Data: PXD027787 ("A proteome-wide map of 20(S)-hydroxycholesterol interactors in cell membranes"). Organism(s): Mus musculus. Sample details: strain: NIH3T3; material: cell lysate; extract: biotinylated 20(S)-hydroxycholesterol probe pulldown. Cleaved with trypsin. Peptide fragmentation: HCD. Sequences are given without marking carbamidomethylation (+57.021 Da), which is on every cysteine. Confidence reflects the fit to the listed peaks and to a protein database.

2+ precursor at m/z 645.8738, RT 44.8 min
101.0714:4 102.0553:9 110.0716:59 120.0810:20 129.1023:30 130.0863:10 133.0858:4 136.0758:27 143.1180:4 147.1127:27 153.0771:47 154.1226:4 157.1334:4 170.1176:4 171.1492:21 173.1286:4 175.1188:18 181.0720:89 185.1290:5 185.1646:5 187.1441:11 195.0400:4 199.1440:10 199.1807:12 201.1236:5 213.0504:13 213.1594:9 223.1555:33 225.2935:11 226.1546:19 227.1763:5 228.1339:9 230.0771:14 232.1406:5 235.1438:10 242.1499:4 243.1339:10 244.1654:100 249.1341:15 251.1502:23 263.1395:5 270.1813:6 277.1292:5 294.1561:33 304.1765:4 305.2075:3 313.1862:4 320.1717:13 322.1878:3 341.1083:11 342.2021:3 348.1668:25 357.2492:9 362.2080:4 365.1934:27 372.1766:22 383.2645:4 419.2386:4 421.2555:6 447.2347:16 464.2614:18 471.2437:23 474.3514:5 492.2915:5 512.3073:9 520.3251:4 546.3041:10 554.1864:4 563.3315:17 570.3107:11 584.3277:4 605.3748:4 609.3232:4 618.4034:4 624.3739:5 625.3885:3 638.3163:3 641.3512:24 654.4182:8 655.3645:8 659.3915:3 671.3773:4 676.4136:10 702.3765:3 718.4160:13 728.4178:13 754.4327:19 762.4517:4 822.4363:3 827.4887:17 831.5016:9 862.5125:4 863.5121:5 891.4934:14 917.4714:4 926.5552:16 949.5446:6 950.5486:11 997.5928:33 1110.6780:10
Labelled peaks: 147.1127 = y1+ +K, 244.1654 = y2+ +P, 357.2492 = y3+ +I, 728.4178 = y6+ +LEE, 827.4887 = y7+ +V, 926.5552 = y8+ +V, 997.5928 = y9+ +A, 1110.6780 = y10+ +I, 181.0720 = b1+ +[Carbamyl]-H, 294.1561 = b2+ +I, 365.1934 = b3+ +A, 464.2614 = b4+ +V, 563.3315 = b5+ +V, 676.4136 = b6+ +L, 129.1023 = y1-H2O+, 130.0863 = y1-NH3+, 226.1546 = y2-H2O+, 153.0771 = a1+, 157.1334 = internal-IA-CO, 171.1492 = internal-VV-CO, 185.1290 = internal-IA, 185.1646 = internal-VL-CO, 199.1440 = internal-VV, 213.1594 = internal-VL, 243.1339 = internal-LE, 270.1813 = internal-AVV, 342.2021 = internal-VLE, 372.1766 = internal-LEE, 383.2645 = internal-IAVV, 471.2437 = internal-VLEE, 102.0553 = Imm-E, 110.0716 = Imm-H
ID: [Carbamyl]-HIAVVLEEIPK 0.90
Mods: carbamylation on the N-terminus
Intensity explained: 55%
Bond coverage: 9 of 10
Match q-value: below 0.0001
Protein's organism: Mus musculus